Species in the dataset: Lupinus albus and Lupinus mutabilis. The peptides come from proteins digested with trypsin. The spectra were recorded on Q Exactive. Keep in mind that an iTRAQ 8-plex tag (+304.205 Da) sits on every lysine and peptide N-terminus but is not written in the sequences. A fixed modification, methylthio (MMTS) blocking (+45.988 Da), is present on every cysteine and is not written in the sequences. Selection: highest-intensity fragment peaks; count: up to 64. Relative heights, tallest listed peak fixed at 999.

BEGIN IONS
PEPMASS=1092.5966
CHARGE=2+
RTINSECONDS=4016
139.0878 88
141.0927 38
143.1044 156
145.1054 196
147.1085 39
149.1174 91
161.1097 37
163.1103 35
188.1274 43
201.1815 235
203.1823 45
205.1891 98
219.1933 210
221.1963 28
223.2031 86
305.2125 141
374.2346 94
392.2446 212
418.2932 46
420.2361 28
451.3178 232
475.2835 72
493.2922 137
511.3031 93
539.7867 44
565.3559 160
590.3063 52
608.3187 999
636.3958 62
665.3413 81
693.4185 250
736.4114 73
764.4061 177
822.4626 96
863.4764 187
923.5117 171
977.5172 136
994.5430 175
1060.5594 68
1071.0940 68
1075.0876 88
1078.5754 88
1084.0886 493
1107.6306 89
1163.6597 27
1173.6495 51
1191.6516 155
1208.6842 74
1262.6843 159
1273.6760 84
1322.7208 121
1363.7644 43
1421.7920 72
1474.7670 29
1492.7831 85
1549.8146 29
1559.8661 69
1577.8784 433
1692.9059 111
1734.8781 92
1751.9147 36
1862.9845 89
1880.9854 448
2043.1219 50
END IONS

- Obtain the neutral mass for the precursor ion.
  Computed: 2183.179 Da. Method: (m/z − 1.00728) × 2.

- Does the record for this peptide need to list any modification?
  No reportable modification.

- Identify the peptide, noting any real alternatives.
  1) STNGVVNTLATEGANK (confidence 0.90)

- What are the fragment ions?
  451.3178 [y1+]; 565.3559 [y2+]; 636.3958 [y3+]; 693.4185 [y4+]; 822.4626 [y5+]; 923.5117 [y6+]; 994.5430 [y7+]; 1107.6306 [y8+]; 1208.6842 [y9+]; 1322.7208 [y10+]; 1421.7920 [y11+]; 1577.8784 [y13+]; 392.2446 [b1+]; 493.2922 [b2+]; 977.5172 [y7-NH3+]; 1191.6516 [y9-NH3+]; 1559.8661 [y13-H2O+]; 475.2835 [b2-H2O+]; 590.3063 [b3-NH3+]; 1060.5594 [b8-NH3+]; 1173.6495 [b9-NH3+]; 1474.7670 [b12-NH3+]; 1084.0886 [prec-NH3++]; 305.2125 [tag ion]

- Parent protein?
  Putative fasciclin-like arabinogalactan protein (Lalb_Chr17g0349301, A0A6A4P4M9, Lupinus albus), residues 269 to 284; the same sequence is also encoded elsewhere (other genes: 1).

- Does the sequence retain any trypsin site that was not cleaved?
  Count: 0.

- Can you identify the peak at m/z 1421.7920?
  The annotation at m/z 1421.7920 is y11+, which stands for the last 11 residues (VNTLATEGANK), charge 1+.

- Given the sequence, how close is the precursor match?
  Error -10.1 ppm vs. calculated m/z 1092.6076.